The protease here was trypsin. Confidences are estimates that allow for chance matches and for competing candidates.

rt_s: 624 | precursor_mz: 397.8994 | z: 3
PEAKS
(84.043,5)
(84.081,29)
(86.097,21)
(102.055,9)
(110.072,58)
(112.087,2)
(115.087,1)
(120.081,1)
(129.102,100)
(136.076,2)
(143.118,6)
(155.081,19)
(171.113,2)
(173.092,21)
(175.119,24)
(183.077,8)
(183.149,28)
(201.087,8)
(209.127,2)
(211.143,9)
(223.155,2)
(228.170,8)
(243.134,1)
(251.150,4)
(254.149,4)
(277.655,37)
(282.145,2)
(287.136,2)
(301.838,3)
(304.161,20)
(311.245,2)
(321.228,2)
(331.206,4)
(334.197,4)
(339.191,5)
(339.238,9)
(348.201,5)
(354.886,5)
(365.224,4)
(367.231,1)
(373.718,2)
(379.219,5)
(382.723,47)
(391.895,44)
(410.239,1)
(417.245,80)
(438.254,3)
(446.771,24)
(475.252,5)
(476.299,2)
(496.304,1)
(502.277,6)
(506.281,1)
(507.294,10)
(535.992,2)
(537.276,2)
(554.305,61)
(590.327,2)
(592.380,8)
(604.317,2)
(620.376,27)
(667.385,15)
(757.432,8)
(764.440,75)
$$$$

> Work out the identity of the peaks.
y1 +R = 175.119, y2 +E = 304.161, y3 +I = 417.245, y3++ = 209.127, y4 +H = 554.305, y4++ = 277.655, y5 +I = 667.385, y5++ = 334.197, y6 +P = 764.440, y6++ = 382.723, y7++ +K = 446.771, y8++ +V = 496.304, y8+++ = 331.206, y9+++ +A = 354.886, b2 +EA = 201.087, y2-NH3 = 287.136, y4-NH3 = 537.276, y6-H2O++ = 373.718, y7-NH3++ = 438.254, b2-H2O = 183.077, b3-H2O = 282.145, b4-H2O = 410.239, b5-H2O = 507.294, b5-H2O++ = 254.149, b6-H2O = 620.376, b7-H2O = 757.432, b7-H2O++ = 379.219, a1 = 102.055, a2 = 173.092, p-H2O+++ = 391.895, int(AV-CO) = 143.118, int(AV) = 171.113, int(PI-CO) = 183.149, int(PI) = 211.143, int(IH-CO) = 223.155, int(VK) = 228.170, int(IE) = 243.134, int(IH) = 251.150, int(KPI) = 339.238, int(PIH) = 348.201, int(KPIH) = 476.299, int(PIHIE) = 590.327, imm. K-NH3 = 84.081, imm. L/I = 86.097, imm. H = 110.072, imm. R-NH3 = 112.087

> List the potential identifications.
EAVKPIHIER, probability 99%